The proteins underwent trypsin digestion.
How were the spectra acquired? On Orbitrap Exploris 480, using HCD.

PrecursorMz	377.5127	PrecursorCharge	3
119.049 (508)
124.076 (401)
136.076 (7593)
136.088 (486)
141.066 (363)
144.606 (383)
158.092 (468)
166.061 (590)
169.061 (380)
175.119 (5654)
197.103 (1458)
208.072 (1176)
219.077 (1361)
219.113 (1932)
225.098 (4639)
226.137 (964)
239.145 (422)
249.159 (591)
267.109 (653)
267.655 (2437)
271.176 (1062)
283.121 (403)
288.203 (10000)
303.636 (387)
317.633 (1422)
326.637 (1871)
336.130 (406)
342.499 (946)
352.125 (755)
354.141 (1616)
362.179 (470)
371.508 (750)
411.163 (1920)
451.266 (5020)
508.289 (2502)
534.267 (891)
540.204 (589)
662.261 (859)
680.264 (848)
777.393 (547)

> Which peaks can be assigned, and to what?
* 136.076 = Y immonium
* 141.066 = internal T(-18.01)G
* 144.606 = y_2^2
* 158.092 = y_1-17
* 175.119 = y_1
* 197.103 = a_2
* 225.098 = b_2
* 226.137 = y_3^2
* 267.109 = internal HE
* 271.176 = y_2-17
* 288.203 = y_2
* 336.130 = b_3-18
* 354.141 = b_3
* 371.508 = precursor-18^3
* 411.163 = b_4
* 451.266 = y_3
* 508.289 = y_4
* 540.204 = b_5
* 680.264 = b_7
* 777.393 = y_7

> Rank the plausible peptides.
- SHEGET(-18.01)GYIR (good)

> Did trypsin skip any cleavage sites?
The peptide contains none.

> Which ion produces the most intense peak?
Identity of m/z 288.203: y_2 - the last 2 residues (IR), charge 1+.

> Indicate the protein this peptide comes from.
RRM domain-containing protein (RvY_15236-1, A0A1D1VYY2, Ramazzottius varieornatus), residues 199 to 208; number of other genes with the same peptide: 1.

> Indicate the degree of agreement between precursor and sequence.
By calculation the m/z is 377.5124, which means an error of +0.9 ppm.